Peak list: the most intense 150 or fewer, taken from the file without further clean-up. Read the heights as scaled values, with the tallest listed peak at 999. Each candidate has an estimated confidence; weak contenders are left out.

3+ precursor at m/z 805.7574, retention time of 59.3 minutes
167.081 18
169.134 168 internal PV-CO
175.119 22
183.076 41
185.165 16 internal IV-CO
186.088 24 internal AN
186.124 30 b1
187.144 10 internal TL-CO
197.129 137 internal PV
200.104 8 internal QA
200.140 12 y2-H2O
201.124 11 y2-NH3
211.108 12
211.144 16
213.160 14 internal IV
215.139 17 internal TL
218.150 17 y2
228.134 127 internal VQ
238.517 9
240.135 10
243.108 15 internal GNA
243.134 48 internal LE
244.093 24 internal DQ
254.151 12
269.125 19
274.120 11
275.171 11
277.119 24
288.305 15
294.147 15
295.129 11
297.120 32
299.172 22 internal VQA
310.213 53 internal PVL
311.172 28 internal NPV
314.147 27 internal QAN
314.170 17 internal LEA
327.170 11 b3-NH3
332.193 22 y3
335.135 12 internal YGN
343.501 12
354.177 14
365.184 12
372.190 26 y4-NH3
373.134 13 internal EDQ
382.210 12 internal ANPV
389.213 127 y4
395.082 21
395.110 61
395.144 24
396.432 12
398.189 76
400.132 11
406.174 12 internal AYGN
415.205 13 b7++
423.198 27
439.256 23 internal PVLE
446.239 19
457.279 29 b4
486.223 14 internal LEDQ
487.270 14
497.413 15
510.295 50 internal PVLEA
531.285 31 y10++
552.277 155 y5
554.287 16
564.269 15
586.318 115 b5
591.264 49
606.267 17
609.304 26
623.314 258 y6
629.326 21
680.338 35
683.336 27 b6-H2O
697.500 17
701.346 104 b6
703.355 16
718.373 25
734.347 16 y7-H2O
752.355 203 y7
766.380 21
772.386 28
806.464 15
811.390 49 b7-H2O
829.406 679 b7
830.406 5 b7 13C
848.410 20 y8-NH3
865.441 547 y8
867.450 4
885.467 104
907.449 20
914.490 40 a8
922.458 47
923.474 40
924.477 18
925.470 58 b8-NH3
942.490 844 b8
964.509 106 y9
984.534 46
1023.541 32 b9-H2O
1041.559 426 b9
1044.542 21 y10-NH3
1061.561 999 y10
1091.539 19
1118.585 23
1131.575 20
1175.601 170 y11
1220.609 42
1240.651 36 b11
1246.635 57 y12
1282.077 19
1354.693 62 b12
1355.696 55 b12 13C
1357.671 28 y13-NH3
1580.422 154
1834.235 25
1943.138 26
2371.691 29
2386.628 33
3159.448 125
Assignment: [Carbamidomethyl]-KGTLEDQIVQANPVLEAYGNAK - 0.70; or other - 0.30

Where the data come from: The sample was prepared from Schistosoma mansoni. Protein digestion was performed with trypsin.